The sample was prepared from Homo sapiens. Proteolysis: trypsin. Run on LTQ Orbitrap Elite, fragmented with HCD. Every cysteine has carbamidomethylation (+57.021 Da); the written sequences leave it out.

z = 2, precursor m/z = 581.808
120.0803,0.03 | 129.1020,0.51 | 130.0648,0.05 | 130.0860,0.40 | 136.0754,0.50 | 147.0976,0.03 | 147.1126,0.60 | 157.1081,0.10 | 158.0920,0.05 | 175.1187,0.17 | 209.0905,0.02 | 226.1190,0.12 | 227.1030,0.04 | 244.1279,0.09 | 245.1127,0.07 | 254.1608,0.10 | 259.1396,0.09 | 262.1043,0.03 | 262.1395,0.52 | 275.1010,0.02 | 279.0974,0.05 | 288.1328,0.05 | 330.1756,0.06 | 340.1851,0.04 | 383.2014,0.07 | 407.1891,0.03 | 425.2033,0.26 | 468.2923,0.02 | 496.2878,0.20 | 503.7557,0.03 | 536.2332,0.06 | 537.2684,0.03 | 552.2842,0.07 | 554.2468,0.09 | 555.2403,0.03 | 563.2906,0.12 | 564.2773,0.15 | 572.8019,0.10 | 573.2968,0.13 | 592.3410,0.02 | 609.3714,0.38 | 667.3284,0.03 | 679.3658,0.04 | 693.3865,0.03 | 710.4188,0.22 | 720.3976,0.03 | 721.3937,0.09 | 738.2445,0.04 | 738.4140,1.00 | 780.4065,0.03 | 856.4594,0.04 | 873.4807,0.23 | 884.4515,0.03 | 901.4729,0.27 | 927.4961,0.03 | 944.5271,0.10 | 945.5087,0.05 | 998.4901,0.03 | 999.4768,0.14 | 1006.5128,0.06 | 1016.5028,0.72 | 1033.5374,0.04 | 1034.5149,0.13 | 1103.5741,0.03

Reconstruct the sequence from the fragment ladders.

Neutral precursor mass: 1161.601 Da, from m/z 581.808 at charge 2+.

Series: y; read from: C-terminus; start: water plus a proton (19.018):
y1 147.1126: +128.0948 = K
y2 262.1395: +115.0269 = D
y3 425.2033: +163.0638 = Y
y4 554.2468: +129.0435 = E
y5 667.3284: +113.0816 = L/I
y6 780.4065: +113.0781 = L/I
y8 1006.5128: +226.1063 = a mass that would fit E + P
From the last y ion to the whole peptide (MH+): 156.10 = R

b ladder from the N-terminus, baseline proton = 1.007:
b2 254.1608: +253.1535 = a mass that would fit P + R
b3 383.2014: +129.0406 = E
b4 496.2878: +113.0864 = L/I
b5 609.3714: +113.0836 = L/I
b6 738.4140: +129.0426 = E
b7 901.4729: +163.0589 = Y
b8 1016.5028: +115.0299 = D
Subtracting water and the last b ion from MH+: 128.10 = K

b 254.1608 plus y 1006.5128 differs from the neutral mass plus two protons by 97.06 = P

RPELIEYDK is the matched peptide, and its calculated mass is 1161.603 Da. Note that the steps do not separate L from I.

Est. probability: 99%
Explained peaks: b6 738.4140, b8 1016.5028, y1 147.1126, y2 262.1395, y1-H2O 129.1020, imm(Y) 136.0754, y1-NH3 130.0860, b5 609.3714, b7 901.4729, y3 425.2033, a7 873.4807, a6 710.4188, b4 496.2878, b8-NH3 999.4768, precursor-NH3 2+ 573.2968, b2 254.1608, precursor-H2O 2+ 572.8019, b6-NH3 721.3937, y4 554.2468, y2-H2O 244.1279, y2-NH3 245.1127, b3 383.2014, y8 1006.5128, y4-H2O 536.2332, internal YD 279.0974, internal PE 227.1030, internal PEL 340.1851, y5 667.3284, y6 780.4065, b8-H2O 998.4901, y3-H2O 407.1891, b6-H2O 720.3976, b7-NH3 884.4515, y8 2+ 503.7557, a4 468.2923, internal PE-H2O 209.0905, b5-NH3 592.3410